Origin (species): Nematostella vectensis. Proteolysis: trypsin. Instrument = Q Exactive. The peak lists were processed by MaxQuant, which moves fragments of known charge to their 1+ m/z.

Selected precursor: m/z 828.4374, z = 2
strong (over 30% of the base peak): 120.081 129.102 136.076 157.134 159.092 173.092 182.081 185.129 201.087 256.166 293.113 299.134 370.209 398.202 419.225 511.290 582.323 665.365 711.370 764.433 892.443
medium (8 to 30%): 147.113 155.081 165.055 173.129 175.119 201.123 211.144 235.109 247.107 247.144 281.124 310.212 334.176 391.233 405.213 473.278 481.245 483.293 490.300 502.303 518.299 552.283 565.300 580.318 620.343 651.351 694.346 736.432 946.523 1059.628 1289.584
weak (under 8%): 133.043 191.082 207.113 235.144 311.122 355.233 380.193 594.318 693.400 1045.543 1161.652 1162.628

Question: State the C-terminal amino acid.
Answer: That is tyrosine (Y).

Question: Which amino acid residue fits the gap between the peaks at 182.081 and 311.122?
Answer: Taking the difference yields 129.041, in agreement with glutamate (E), residue mass 129.043.

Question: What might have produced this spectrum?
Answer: ALAYVFVPSNVIAEY
Estimated confidence: 99%
Close rivals: n/a

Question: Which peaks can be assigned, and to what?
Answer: 120.081 -> immonium F; 136.076 -> immonium Y; 157.134 -> a2; 173.092 -> int(AE-CO); 182.081 -> y1; 185.129 -> b2; 201.087 -> int(AE); 207.113 -> int(AY-CO); 235.109 -> int(AY); 247.144 -> int(VF); 256.166 -> b3; 281.124 -> int(PSN-H2O); 293.113 -> y2-H2O; 299.134 -> int(PSN); 311.122 -> y2; 334.176 -> int(AYV); 391.233 -> a4; 398.202 -> int(VPSN); 419.225 -> b4; 481.245 -> int(AYVF); 490.300 -> a5; 511.290 -> int(PSNVI); 518.299 -> b5; 582.323 -> int(PSNVIA); 594.318 -> y5; 665.365 -> b6; 764.433 -> b7; 892.443 -> y8; 1045.543 -> b10-NH3

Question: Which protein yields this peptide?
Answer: Perilipin (NEMVEDRAFT_v1g237612, A7SZB9), residues 313 to 327.

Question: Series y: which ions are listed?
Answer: y1, y2, y5 and y8.

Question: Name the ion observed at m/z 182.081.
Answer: m/z 182.081 corresponds to y1, i.e. the last residue (Y), charge 1+.

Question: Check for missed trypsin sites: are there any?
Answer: No missed sites.